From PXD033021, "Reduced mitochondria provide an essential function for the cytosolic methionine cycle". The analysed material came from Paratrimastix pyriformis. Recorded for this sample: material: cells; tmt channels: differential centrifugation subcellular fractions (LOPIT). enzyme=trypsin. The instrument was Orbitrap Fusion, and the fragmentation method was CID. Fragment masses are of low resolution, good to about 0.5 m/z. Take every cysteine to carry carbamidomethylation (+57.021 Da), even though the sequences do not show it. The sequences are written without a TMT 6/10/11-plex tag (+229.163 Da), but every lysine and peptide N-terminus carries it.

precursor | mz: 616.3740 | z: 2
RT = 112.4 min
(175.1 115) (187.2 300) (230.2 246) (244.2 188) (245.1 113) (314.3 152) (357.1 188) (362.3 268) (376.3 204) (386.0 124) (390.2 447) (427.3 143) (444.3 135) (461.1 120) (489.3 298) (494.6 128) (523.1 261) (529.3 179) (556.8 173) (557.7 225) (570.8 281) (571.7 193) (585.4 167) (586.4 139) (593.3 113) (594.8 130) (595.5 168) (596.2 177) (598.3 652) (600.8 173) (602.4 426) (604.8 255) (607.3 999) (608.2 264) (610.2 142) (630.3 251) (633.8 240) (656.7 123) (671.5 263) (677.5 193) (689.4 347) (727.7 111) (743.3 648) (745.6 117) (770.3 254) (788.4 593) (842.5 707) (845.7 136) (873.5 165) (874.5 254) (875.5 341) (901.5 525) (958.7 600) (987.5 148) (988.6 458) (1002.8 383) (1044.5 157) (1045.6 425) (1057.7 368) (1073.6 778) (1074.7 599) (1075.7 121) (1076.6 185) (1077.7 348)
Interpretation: CVLSVLGVR
Confidence: very strong, 99%
Precursor mass error: +1.1 ppm; Share of listed intensity explained: 39%; Taxon: Paratrimastix pyriformis; Precursor neutral mass: 1230.733 Da; Order not fixed by the main ion series: none
Identified fragments:
y1 175.1
a1 362.3
b1 390.2
y4-NH3 427.3
y4 444.3
b2 489.3
b3 602.4
p-H2O++ 607.3
y6 630.3
b4 689.4
y7 743.3
b5 788.4
y8 842.5
a6 873.5
b6 901.5
b7 958.7
b8 1057.7